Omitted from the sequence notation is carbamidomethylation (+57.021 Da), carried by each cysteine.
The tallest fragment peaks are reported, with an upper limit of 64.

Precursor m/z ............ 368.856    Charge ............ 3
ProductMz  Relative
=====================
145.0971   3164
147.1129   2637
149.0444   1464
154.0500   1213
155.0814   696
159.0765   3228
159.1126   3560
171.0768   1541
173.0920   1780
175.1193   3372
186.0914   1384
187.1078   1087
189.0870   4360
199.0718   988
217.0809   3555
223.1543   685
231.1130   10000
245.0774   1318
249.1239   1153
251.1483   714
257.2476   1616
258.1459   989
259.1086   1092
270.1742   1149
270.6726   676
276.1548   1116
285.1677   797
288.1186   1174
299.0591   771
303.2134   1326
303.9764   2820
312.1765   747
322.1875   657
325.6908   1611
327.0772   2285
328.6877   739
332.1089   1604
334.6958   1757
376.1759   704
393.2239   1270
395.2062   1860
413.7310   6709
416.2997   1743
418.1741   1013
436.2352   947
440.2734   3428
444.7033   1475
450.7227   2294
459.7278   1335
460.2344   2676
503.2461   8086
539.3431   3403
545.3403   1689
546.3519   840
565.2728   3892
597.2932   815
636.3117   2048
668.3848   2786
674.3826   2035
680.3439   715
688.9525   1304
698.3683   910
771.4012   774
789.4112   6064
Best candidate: VSEDEELRK, probability 0.99
Chemical formula: C45H77N13O19 | Monoisotopic mass: 1103.5459 Da | Cleavages seen: 8 of 8 | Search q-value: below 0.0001 | Protein's organism: Bos taurus | Precursor neutral mass: 1103.546 Da | Order not shown by the fragments: none
Matched peaks:
- y(1), 147.1129
- a(2), 159.1126
- b(2), 187.1078
- y(2), 303.2134
- y(5)-H2O^2+, 328.6877
- int SED, 332.1089
- y(6)^2+, 395.2062
- y(3), 416.2997
- y(7)-H2O^2+, 450.7227
- y(7)^2+, 459.7278
- y(8)^2+, 503.2461
- y(4), 545.3403
- y(5), 674.3826
- y(6)-H2O, 771.4012
- y(6), 789.4112

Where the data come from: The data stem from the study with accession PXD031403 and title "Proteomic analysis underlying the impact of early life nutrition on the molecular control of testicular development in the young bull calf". Species: Bos taurus. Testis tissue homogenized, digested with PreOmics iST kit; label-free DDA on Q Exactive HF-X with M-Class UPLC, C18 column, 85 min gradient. Experimental condition: material: testes parenchyma. Proteins were digested with trypsin. Fragmentation type: HCD.